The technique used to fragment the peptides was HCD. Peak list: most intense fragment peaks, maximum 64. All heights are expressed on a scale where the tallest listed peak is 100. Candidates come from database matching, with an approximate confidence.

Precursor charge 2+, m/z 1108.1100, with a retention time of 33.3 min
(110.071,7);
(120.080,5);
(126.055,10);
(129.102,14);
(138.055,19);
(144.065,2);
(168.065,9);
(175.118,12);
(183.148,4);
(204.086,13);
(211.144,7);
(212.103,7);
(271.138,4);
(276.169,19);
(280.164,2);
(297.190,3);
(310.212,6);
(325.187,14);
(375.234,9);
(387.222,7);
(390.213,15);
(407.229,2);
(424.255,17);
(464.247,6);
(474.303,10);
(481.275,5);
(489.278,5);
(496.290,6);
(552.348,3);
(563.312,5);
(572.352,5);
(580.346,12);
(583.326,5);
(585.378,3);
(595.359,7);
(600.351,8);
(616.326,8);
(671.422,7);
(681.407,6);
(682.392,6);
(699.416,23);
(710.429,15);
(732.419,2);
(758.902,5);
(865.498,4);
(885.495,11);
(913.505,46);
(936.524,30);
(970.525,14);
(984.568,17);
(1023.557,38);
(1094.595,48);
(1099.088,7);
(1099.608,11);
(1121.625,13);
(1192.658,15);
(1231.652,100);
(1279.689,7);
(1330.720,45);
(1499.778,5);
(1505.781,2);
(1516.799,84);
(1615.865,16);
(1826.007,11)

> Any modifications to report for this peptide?
No modifications to list.

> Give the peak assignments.
y1: 175.118
y3: 375.234
y4: 474.303
y6: 710.429
y8: 936.524
y9: 1023.557
y10: 1094.595
y11: 1231.652
y11^2+: 616.326
y12: 1330.720
y13: 1516.799
y13^2+: 758.902
y14: 1615.865
y16: 1826.007
y16^2+: 913.505
b2: 276.169
b3: 390.213
b5: 600.351
b6: 699.416
b7: 885.495
b8: 984.568
b9: 1121.625
b10: 1192.658
b11: 1279.689
b13: 1505.781
b17^2+: 970.525
y13-NH3: 1499.778
b5-NH3: 583.326
b6-H2O: 681.407
b6-NH3: 682.392
a5: 572.352
a6: 671.422
int PL-CO: 183.148
int PL: 211.144
int NP: 212.103
int PLV: 310.212
int NPL: 325.187
int NPLV: 424.255
int PLVW: 496.290
int PLVWV: 595.359
int PLVWVH: 732.419
imm. H: 110.071
imm. F: 120.080

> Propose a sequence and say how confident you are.
FKNPLVWVHASPEHVVVTR
Confidence in the match: 98%
Alternative assignments: nothing close

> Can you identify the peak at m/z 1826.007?
m/z 1826.007 is identified as y16, representing the last 16 residues (PLVWVHASPEHVVVTR), charge 1+.

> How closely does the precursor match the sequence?
Calc. m/z 1108.1104, error -0.3 ppm.